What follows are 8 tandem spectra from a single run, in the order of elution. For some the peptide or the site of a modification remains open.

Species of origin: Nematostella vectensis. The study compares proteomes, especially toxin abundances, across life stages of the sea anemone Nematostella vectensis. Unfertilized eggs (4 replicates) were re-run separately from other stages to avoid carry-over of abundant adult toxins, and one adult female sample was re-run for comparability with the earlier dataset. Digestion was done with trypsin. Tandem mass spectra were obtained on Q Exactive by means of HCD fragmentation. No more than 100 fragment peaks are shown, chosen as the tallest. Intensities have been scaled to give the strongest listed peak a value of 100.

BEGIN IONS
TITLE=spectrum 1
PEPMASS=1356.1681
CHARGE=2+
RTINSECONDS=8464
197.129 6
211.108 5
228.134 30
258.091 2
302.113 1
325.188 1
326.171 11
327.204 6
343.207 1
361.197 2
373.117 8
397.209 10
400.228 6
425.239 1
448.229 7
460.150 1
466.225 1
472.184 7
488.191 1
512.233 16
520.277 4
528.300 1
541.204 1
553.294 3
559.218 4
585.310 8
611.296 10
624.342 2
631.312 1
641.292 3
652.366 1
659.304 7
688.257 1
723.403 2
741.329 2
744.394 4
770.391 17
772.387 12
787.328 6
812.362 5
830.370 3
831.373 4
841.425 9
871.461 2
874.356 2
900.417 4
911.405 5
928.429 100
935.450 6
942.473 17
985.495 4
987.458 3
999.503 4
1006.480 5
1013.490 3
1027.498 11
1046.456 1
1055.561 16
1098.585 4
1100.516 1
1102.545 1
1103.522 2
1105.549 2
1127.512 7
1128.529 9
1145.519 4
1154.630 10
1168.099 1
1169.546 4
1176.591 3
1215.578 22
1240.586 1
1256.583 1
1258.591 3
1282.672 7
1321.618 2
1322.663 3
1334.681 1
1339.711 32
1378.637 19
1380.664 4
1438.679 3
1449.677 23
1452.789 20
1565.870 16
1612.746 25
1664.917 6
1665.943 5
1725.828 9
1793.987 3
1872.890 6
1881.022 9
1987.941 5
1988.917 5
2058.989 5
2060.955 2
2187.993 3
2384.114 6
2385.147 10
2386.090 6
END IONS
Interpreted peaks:
ion	m/z
y(2) +WR	361.20
y(3) +S	448.23
y(4) +Y	611.30
y(6) +GY	831.37
y(7) +P	928.43
y(8) +V	1027.50
y(9) +T	1128.53
y(10) +S	1215.58
y(11) +Y	1378.64
y(12) +A	1449.68
y(13) +Y	1612.75
y(14) +L	1725.83
y(15) +F	1872.89
y(16) +D	1987.94
y(17) +A	2058.99
y(18) +E	2187.99
y(20) +PV	2384.11
b(2) +VQ	228.13
b(3) +V	327.20
b(6) +PVE	652.37
b(7) +A	723.40
b(9) +DF	985.50
b(10) +L	1098.59
y(7)-NH3	911.41
b(2)-NH3	211.11
int VP	197.13
int QVP	325.19
int PVE	326.17
int PVEA	397.21
int VPVE	425.24
int PVEAD	512.23
int PVEADF	659.30
Proposed peptide: VQVPVEADFLYAYSTVPGYYSWR picked at isotope +1
P(correct): 0.99
Next best: none found
Mods: none
Chemical formula: C130H180N28O36
Monoisotopic mass: 2709.3115 Da
Intensity explained: 51%
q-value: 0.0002

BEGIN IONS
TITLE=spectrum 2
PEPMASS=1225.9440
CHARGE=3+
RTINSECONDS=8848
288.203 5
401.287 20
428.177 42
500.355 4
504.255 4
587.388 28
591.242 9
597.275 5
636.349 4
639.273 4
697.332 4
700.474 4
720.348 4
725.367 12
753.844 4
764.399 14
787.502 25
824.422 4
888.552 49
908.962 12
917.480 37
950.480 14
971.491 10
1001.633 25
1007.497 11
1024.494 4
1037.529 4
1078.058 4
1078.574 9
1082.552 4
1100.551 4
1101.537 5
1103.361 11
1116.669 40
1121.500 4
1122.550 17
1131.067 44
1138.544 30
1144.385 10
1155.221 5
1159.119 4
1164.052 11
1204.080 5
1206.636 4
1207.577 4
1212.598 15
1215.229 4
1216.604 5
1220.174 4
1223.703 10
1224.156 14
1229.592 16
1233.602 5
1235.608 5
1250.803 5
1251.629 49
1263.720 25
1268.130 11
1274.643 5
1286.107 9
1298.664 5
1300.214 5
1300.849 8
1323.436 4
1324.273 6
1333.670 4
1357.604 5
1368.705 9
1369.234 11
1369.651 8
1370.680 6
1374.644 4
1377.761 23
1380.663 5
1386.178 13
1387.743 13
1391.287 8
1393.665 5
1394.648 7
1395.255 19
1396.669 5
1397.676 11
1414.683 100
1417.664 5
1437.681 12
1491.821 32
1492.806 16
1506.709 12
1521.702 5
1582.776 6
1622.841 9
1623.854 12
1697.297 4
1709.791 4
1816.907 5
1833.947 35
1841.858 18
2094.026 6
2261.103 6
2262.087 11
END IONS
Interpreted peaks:
ion	m/z
y(2) +LR	288.20
y(3) +L	401.29
y(4) +V	500.36
y(5) +S	587.39
y(6) +L	700.47
y(16)	1833.95
y(16)++	917.48
y(20)++	1082.55
y(21) +P	2261.10
y(21)++	1131.07
y(22)++ +Y	1212.60
b(6)	636.35
b(7) +Q	764.40
b(8) +W	950.48
b(9) +G	1007.50
b(9)++	504.26
b(10) +M	1138.54
b(11) +L	1251.63
b(12) +Y	1414.68
b(14) +PA	1582.78
b(17) +SGD	1841.86
y(16)-NH3++	908.96
y(21)-NH3++	1122.55
y(22)-NH3++	1204.08
b(10)-NH3	1121.50
b(11)-H2O	1233.60
b(12)-H2O	1396.67
b(12)-NH3	1397.68
b(16)-NH3	1709.79
int PASGD	428.18
Proposed peptide: GILNHTQWGMLYPASGDPDMNSFDITLLSVLLR picked at isotope +1
P(correct): 0.90
Next best: none found
Mods: none
Chemical formula: C165H256N42O49S2
Monoisotopic mass: 3673.8273 Da
Intensity explained: 45%
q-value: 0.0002

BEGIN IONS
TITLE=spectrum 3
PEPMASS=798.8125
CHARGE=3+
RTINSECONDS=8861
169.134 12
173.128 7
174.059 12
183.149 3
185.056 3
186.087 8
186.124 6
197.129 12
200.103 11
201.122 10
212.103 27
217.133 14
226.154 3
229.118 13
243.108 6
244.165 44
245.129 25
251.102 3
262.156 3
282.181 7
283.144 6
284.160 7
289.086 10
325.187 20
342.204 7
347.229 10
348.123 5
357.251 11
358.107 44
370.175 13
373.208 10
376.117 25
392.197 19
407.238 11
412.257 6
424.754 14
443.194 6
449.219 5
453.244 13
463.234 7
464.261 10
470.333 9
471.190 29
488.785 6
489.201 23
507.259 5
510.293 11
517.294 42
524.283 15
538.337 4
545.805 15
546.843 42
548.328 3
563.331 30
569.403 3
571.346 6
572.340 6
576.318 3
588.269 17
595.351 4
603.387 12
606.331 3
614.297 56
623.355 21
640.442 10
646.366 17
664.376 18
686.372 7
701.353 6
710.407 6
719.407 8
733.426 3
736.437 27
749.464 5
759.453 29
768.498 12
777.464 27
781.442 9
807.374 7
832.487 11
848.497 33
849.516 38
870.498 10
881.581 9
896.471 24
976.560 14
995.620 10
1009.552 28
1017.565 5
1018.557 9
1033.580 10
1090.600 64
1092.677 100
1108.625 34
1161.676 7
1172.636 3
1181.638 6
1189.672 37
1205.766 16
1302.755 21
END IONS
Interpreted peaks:
ion	m/z
y(2) +PK	244.17
y(3) +L	357.25
y(4) +L	470.33
y(5) +V	569.40
y(6) +A	640.44
y(7) +Q	768.50
y(8) +I	881.58
y(9) +N	995.62
y(10) +P	1092.68
y(10)++	546.84
y(11) +L	1205.77
y(11)++	603.39
b(3) +[+43.0058]-LLH	407.24
b(4) +G	464.26
b(5) +V	563.33
b(6) +T	664.38
b(7) +I	777.46
b(8) +A	848.50
b(8)++	424.75
b(9) +Q	976.56
b(9)++	488.79
b(10) +G	1033.58
b(10)++	517.29
b(11) +G	1090.60
b(11)++	545.81
b(12) +V	1189.67
b(13) +L	1302.76
y(2)-H2O	226.15
y(10)-NH3++	538.34
b(6)-H2O	646.37
b(7)-H2O	759.45
b(12)-NH3	1172.64
a(7)	749.46
a(12)	1161.68
int VT-CO	173.13
int QG	186.09
int AQ	200.10
int VT	201.12
int PN	212.10
int QGG	243.11
int LPN	325.19
int IQAV	412.26
int PNIQ	453.24
int PNIQA	524.28
int PNIQAV	623.36
Proposed peptide: [+43.0058]-LLHGVTIAQGGVLPNIQAVLLPK
P(correct): 0.70
Next best: none found

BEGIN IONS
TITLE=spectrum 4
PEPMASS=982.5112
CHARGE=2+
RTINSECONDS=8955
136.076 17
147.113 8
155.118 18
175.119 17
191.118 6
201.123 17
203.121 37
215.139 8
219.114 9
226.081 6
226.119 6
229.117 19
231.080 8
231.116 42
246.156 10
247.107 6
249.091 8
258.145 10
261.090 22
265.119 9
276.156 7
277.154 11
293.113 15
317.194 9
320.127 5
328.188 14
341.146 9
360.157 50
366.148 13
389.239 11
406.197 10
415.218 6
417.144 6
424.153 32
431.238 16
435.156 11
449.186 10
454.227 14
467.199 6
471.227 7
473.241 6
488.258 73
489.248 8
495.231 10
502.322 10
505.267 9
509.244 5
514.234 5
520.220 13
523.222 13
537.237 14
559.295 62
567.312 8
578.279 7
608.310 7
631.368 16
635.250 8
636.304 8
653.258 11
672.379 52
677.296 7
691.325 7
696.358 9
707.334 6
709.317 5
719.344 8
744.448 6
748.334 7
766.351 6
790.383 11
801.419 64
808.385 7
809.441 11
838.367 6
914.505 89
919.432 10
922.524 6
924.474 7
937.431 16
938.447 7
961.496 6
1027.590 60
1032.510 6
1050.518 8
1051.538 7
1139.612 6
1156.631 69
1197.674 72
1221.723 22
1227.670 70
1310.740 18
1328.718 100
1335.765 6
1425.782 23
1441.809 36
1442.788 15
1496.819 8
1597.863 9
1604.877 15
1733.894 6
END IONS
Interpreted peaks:
ion	m/z
y(1) +R	175.12
y(2) +A	246.16
y(3) +A	317.19
y(4) +N	431.24
y(5) +G	488.26
y(6) +A	559.30
y(7) +L	672.38
y(8) +E	801.42
y(9) +L	914.51
y(10) +I	1027.59
y(11) +E	1156.63
y(12) +A	1227.67
y(13) +T	1328.72
y(14) +L	1441.81
y(15) +Y	1604.88
y(16) +E	1733.89
b(2) +VM	231.12
b(3) +E	360.16
b(4) +Y	523.22
b(5) +L	636.30
b(7) +TA	808.39
b(8) +E	937.43
b(9) +I	1050.52
y(5)-NH3	471.23
y(11)-NH3	1139.61
b(6)-H2O	719.34
b(7)-H2O	790.38
b(8)-H2O	919.43
b(9)-H2O	1032.51
a(2)	203.12
a(4)	495.23
a(5)	608.31
int LT	215.14
int ME	261.09
int EY-CO	265.12
int YL	277.15
int EY	293.11
int EYL	406.20
int LTAE	415.22
int MEY	424.15
int MEYL	537.24
Y immonium	136.08
Proposed peptide: VMEYLTAEILELAGNAAR
P(correct): 0.99
Next best: none found
Mods: none
Chemical formula: C86H142N22O28S
Monoisotopic mass: 1963.0085 Da
Intensity explained: 65%
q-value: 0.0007

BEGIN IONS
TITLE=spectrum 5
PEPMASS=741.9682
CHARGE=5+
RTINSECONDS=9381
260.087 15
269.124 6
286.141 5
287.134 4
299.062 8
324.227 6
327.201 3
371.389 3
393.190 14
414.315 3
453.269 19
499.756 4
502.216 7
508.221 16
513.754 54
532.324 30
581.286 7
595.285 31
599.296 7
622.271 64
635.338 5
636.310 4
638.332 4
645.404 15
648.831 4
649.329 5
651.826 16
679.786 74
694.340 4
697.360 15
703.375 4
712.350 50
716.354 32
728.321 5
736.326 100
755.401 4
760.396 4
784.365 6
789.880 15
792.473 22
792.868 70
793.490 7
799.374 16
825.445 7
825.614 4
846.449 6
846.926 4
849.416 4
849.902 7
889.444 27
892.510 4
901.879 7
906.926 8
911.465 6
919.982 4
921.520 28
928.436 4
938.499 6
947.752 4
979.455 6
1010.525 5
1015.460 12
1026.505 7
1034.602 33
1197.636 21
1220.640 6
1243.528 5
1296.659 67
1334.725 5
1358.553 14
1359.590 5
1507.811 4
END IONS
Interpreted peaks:
ion	m/z
y(3) +SMR	393.19
y(4) +D	508.22
y(5) +K	636.31
y(6) +Y	799.37
y(8) +SE	1015.46
y(11) +GGN	1243.53
y(11)++	622.27
y(12) +D	1358.55
y(12)++	679.79
y(13)++ +I	736.33
y(14)++ +I	792.87
y(15)++ +I	849.42
y(16)++ +D	906.93
b(4)	287.13
b(12)++	599.30
b(13) +V	1296.66
b(13)++	648.83
b(14)++ +P	697.36
y(14)-NH3++	784.37
b(4)-H2O	269.12
int SGD	260.09
int AVD	286.14
int PLL	324.23
int PLLE	453.27
b(13)++ M+1	649.33
Proposed peptide: AGSAVDAFIDHLVPLLESGDIIIDGGNSEYKDSMR picked at isotope +1
P(correct): 0.90
Next best: none found
Mods: none
Chemical formula: C161H254N42O56S
Monoisotopic mass: 3703.8040 Da
Intensity explained: 50%
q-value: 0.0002

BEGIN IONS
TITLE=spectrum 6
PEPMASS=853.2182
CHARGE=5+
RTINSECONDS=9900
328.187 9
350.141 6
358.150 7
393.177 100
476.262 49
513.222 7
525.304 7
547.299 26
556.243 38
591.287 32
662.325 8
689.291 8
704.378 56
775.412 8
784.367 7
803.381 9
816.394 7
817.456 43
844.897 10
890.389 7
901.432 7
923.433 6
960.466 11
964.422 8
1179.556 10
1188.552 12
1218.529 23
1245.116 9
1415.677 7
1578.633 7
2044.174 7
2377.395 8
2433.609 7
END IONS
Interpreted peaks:
ion	m/z
y(4)	476.26
y(5) +D	591.29
y(6) +L	704.38
y(7) +L	817.46
y(14)++	844.90
y(20)++	1188.55
y(24)++	1415.68
b(7)	689.29
b(9) +LV	901.43
b(12) +SDD	1218.53
y(20)-H2O++	1179.56
b(8)-H2O	784.37
int DLV	328.19
int NGW	358.15
Proposed peptide: SVMDAGQLVSDDLVVELIDDN[+0.9840]LTKPEC[+57.0215]QNGWLLDGFPR picked at isotope +2
P(correct): 0.50
Next best: SVMDAGQLVSDDLVVELIDDNLTKPEC[+57.0215]QN[+0.9840]GWLLDGFPR picked at isotope +2 (confidence 0.35)

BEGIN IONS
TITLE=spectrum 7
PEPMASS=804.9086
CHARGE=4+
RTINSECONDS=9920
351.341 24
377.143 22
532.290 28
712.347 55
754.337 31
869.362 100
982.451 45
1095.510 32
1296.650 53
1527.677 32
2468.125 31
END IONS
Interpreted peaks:
ion	m/z
y(7)	754.34
y(8) +D	869.36
y(9) +I	982.45
y(10) +I	1095.51
b(13)	1296.65
Proposed peptide: AGSAVDAFIDHLVPLLESGDIIIDGGNSEYK picked at isotope +1
P(correct): 0.60
Next best: none found

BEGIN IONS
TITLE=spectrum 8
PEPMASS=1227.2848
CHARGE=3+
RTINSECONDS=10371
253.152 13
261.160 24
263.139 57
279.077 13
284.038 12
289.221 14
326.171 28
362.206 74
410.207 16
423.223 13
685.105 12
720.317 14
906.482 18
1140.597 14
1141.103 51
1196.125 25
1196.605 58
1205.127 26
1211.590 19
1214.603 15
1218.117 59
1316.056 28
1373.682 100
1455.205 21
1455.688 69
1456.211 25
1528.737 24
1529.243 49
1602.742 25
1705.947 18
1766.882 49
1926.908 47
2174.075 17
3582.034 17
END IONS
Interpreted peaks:
ion	m/z
y(3) +EFK	423.22
y(15)	1766.88
y(16) +C[+57.0215]	1926.91
y(23)++	1373.68
y(24)++ +Y	1455.21
y(25)++ +F	1528.74
b(2) +YV	263.14
b(3) +V	362.21
int PLD	326.17
y(25)++ M+1	1529.24
Proposed peptide: YVVLFFYPLDFTFVC[+57.0215]PTEIIAFSDRVDEFK picked at isotope +2
P(correct): 0.90
Next best: none found
Mods: carbamidomethylation on C15
Chemical formula: C179H253N35O47S
Monoisotopic mass: 3676.8204 Da
Intensity explained: 43%
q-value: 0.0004